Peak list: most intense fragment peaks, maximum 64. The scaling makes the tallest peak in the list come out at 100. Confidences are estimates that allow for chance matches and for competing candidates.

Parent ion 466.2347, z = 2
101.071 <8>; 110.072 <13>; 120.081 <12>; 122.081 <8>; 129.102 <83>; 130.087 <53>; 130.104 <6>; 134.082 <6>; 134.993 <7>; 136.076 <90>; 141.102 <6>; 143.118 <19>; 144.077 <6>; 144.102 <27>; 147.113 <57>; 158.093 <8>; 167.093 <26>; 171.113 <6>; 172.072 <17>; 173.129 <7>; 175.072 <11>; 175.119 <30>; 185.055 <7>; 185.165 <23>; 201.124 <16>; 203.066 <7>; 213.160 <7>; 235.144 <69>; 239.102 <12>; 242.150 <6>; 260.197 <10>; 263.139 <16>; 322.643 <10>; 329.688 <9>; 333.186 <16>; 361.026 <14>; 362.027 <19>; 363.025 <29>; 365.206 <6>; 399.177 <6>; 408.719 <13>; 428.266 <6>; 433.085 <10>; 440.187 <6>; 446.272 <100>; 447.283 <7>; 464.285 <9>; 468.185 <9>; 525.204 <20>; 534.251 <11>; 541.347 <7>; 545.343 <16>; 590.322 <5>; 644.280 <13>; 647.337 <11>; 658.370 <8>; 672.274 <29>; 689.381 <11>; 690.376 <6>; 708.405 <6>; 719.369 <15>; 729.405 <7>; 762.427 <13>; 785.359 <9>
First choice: DSAH(cam)GFLK
Estimated confidence: 90%
Other contenders: none
Modified residues: carbamidomethylation on H4
Formula: C41H62N12O13
Precursor error: -1.2 ppm
Intensity explained: 36%
Bonds covered: 7 of 7
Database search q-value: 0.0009
Order taken from the database: none
Peak labels:
129.10,y1-18
147.11,y1
130.09,y1-17
672.27,b6
525.20,b5
408.72,y7(2+)
644.28,a6
110.07,immonium H
120.08,immonium F
175.07,a2
260.20,y2
468.19,b4
785.36,b7
329.69,y5(2+)
464.29,y4
658.37,y5
203.07,b2
185.06,b2-18
729.41,y6
365.21,y6(2+)
440.19,a4
399.18,H(cam)GF internal
130.10,y1-18 M+1

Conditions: Peptides were generated by digestion with trypsin. Analysis was carried out on Q Exactive HF-X.